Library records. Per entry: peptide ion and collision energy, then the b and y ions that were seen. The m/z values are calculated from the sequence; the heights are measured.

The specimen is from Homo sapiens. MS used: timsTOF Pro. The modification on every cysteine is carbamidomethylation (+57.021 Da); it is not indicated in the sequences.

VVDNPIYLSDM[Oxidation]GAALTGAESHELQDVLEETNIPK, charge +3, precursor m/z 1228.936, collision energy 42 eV
314.171: 370 "b3"
357.250: 170 "y3"
428.214: 303 "b4"
525.267: 291 "b5"
638.351: 279 "b6"
643.335: 73 "y11^2"
801.414: 242 "b7"
830.425: 260 "y7"
914.498: 139 "b8"
940.965: 364 "y16^2"
1001.530: 267 "b9"
1004.995: 291 "y18^2"
1042.578: 358 "y9"
1055.519: 1000 "y19^2"
1112.061: 303 "y20^2"
1147.579: 206 "y21^2"
1183.098: 285 "y22^2"
1200.573: 327 "b23^2"
1211.608: 285 "y23^2"
1263.593: 279 "b11"
1264.602: 67 "b24^2"
1285.126: 127 "y24^2"
1285.663: 182 "y11"
1322.116: 249 "b25^2"
1342.640: 394 "y25^2"
1386.156: 273 "y26^2"
1442.698: 327 "y27^2"
1462.688: 430 "b14"
1524.229: 249 "y28^2"

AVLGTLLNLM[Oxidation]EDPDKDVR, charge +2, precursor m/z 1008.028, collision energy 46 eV
274.187: 818 "y2"
517.309: 1000 "y4"
555.350: 325 "b6"
668.434: 493 "b7"
729.389: 753 "y6"
844.416: 597 "y7"
1460.705: 416 "y12"

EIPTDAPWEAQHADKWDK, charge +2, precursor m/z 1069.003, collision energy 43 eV
262.140: 549 "y2"
448.219: 882 "y3"
556.261: 510 "b5"
576.314: 1000 "y4"
627.298: 471 "b6"
691.341: 961 "y5"
762.378: 529 "y6"
899.437: 824 "y7"
1039.473: 490 "b9"
1098.533: 882 "y9"
1510.707: 529 "y12"
1561.692: 549 "b14"
1581.745: 490 "y13"

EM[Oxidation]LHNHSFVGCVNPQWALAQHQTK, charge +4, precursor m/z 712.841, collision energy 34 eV
248.160: 335 "y2"
277.085: 194 "b2"
376.219: 293 "y3"
389.669: 565 "b6^2"
413.233: 466 "y7^2"
433.185: 278 "b7^2"
448.751: 456 "y8^2"
506.719: 414 "b8^2"
513.278: 492 "y4"
527.228: 152 "b4"
541.791: 293 "y9^2"
556.253: 278 "b9^2"
584.764: 278 "b10^2"
641.271: 236 "b5"
641.337: 141 "y5"
654.346: 215 "y11^2"
664.779: 1000 "b11^2"
711.368: 366 "y12^2"
712.374: 791 "y6"
714.313: 513 "b12^2"
760.902: 230 "y13^2"
771.335: 476 "b13^2"
778.330: 230 "b6"
825.458: 319 "y7"
840.917: 366 "y14^2"
865.362: 73 "b7"
869.428: 372 "y15^2"
883.891: 52 "b15^2"
896.495: 544 "y8"
992.497: 309 "y17^2"
1012.431: 110 "b8"
1012.449: 115 "b17^2"
1082.574: 262 "y9"
1104.509: 325 "b19^2"
1104.542: 251 "y19^2"
1111.499: 73 "b9"
1168.520: 288 "b10"
1168.539: 241 "b20^2"
1307.686: 278 "y11"
1427.620: 126 "b12"

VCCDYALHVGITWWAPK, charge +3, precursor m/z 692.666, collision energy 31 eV
260.106: 758 "b2"
315.203: 697 "y3"
510.207: 495 "b8^2"
597.825: 646 "y10^2"
689.885: 384 "y12^2"
788.409: 273 "y6"
828.930: 1000 "y14^2"
882.348: 212 "b7"
908.946: 576 "y15^2"
958.515: 424 "y8"
988.961: 545 "y16^2"
1057.583: 667 "y9"